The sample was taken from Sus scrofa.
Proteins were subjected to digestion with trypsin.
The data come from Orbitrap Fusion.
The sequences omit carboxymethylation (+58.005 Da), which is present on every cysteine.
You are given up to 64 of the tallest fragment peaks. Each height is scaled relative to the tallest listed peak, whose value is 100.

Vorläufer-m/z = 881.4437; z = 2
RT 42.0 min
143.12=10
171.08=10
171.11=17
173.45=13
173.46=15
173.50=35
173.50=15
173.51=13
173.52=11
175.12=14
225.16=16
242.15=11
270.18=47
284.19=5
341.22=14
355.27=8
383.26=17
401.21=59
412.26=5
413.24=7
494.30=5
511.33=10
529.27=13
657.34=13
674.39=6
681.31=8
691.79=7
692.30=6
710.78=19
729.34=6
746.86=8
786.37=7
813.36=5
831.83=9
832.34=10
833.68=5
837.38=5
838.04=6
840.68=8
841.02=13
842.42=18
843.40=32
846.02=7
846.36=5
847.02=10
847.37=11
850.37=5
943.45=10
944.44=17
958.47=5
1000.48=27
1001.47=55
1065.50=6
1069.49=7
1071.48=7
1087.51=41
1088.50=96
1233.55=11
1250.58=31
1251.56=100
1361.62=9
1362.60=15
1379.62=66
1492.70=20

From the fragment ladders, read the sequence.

Converting the precursor at m/z 881.4437 (2+) to neutral mass gives 1760.873 Da.

Series: y; read from: C-terminus; start: water plus a proton (19.018):
y1 175.12: +156.10 = R
y3 401.21: +226.09 = a gap (could be E + P, in either order)
y4 529.27: +128.06 = Q
y5 657.34: +128.07 = Q
y6 786.37: +129.03 = maybe E
y7 843.40: +57.03 = G
y8 944.44: +101.04 = T
y9 1001.47: +57.03 = G
y10 1088.50: +87.03 = S
y11 1251.56: +163.06 = Y
y12 1379.62: +128.06 = Q
y13 1492.70: +113.08 = L/I
Step from the final y ion to the whole peptide (MH+): 269.18 = a gap (could be L/I + R, in either order)

The b-ion series, read from the N-terminus, with a start of 1.007 (one proton):
b2 171.11: +170.10 = a gap (could be A + V, or G + L/I, in either order)
b3 270.18: +99.07 = V
b4 383.26: +113.08 = L/I
b5 511.33: +128.07 = Q
b6 674.39: +163.06 = Y

So far the sequence reads [170.10]VLQYSGTG[129.03]QQ[226.09]R, with masses in place of the unread parts. Any L could be I.

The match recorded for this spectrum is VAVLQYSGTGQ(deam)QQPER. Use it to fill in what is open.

The gap of 170.10 is VA, calculated 170.106.
The gap of 129.03 is Q(deam), calculated 129.043.
The gap of 226.09 is PE, calculated 226.095.
Its calculated mass is 1760.869 Da, and the precursor gives 1760.873.

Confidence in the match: 0.95
Assignments:
ion	m/z
y11	1251.56
y10	1088.50
y12	1379.62
y3	401.21
y9	1001.47
b3	270.18
y7	843.40
y13	1492.70
y8	944.44
b4	383.26
b2	171.11
y12-NH3	1362.60
int VLQ	341.22
y1	175.12
y5	657.34
y4	529.27
y11-H2O	1233.55
int LQ	242.15
b5	511.33
a2	143.12
y12-H2O	1361.62
y12-H2O²⁺	681.31
a4	355.27
y13²⁺	746.86
y6	786.37
y10-NH3	1071.48
b6	674.39
int AVLQ	412.26
b5-NH3	494.30
int AVL	284.19